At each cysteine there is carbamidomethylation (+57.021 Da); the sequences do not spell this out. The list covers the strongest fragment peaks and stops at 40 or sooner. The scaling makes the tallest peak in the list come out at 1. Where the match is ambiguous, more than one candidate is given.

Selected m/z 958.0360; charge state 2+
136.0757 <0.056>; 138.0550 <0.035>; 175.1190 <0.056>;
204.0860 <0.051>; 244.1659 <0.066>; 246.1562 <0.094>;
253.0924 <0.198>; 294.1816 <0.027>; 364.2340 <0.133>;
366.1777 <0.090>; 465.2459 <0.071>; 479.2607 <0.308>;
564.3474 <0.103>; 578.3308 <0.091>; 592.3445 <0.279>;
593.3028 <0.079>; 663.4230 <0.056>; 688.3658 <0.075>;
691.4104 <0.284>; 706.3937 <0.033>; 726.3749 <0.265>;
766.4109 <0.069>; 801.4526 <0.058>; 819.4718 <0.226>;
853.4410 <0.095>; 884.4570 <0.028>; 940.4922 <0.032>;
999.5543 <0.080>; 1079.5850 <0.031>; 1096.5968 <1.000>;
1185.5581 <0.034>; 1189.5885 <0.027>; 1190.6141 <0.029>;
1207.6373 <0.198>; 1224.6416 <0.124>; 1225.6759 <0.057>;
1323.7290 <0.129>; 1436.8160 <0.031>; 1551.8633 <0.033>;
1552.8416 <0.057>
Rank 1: LLHDLVQPPTITQQSPK
P(correct): 99%
Alternatives: nothing close
PTMs: none; Mass error: -0.0 ppm; Share of listed intensity explained: 75%; Bonds covered: 9 of 16; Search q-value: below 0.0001; Measured neutral mass: 1914.057 Da
Assigned peaks:
136.0757 <0.056> none; 138.0550 <0.035> none; 175.1190 <0.056> none;
204.0860 <0.051> none; 244.1659 <0.066> y2; 246.1562 <0.094> none;
253.0924 <0.198> internal HD; 294.1816 <0.027> none; 364.2340 <0.133> b3;
366.1777 <0.090> internal LHD; 465.2459 <0.071> internal HDLV; 479.2607 <0.308> b4;
564.3474 <0.103> a5; 578.3308 <0.091> none; 592.3445 <0.279> b5;
593.3028 <0.079> none; 663.4230 <0.056> a6; 688.3658 <0.075> y6;
691.4104 <0.284> b6; 706.3937 <0.033> none; 726.3749 <0.265> none;
766.4109 <0.069> none; 801.4526 <0.058> y7; 819.4718 <0.226> b7;
853.4410 <0.095> none; 884.4570 <0.028> none; 940.4922 <0.032> none;
999.5543 <0.080> y9; 1079.5850 <0.031> y10-NH3; 1096.5968 <1.000> y10;
1185.5581 <0.034> none; 1189.5885 <0.027> none; 1190.6141 <0.029> none;
1207.6373 <0.198> y11-NH3; 1224.6416 <0.124> y11; 1225.6759 <0.057> none;
1323.7290 <0.129> y12; 1436.8160 <0.031> y13; 1551.8633 <0.033> y14;
1552.8416 <0.057> none

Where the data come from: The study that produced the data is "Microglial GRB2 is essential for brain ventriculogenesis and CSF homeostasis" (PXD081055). Biological source: Mus musculus. The sample: material: whole brain; genotype: wild type (Grb2 fl/fl control). The proteins underwent trypsin digestion. Tandem mass spectra were obtained on Q Exactive Plus by means of HCD fragmentation.